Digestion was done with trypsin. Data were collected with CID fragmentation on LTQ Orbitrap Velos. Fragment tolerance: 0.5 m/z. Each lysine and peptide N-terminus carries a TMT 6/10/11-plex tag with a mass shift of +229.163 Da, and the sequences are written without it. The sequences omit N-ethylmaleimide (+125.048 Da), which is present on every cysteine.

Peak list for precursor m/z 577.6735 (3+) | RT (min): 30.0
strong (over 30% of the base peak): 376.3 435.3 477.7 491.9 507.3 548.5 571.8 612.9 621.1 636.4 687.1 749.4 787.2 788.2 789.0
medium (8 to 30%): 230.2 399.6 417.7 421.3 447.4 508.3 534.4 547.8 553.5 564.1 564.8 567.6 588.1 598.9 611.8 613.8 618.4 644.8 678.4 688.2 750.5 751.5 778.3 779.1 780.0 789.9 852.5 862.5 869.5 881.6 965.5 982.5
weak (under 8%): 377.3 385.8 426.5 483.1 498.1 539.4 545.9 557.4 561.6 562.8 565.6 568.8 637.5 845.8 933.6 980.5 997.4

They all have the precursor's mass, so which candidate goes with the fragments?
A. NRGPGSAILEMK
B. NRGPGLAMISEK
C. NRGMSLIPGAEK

A: NRGPGSAILEMK. Matching the b and y ions to the spectrum gives 17 for A, 6 for B and 6 for C.

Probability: 99%
Fragment ions: 376.3 y1, 377.3 y1 M+1, 399.6 b6++, 435.3 b7++, 491.9 b8++, 507.3 y2, 508.3 y2 M+1, 548.5 b9++, 557.4 b3, 571.8 parent-H2O+++, 588.1 y9++, 612.9 b10++, 618.4 y3-H2O, 636.4 y3, 637.5 y3 M+1, 678.4 b11++, 749.4 y4, 750.5 y4 M+1, 852.5 b7-NH3, 862.5 y5, 869.5 b7, 933.6 y6, 965.5 b8-NH3, 982.5 b8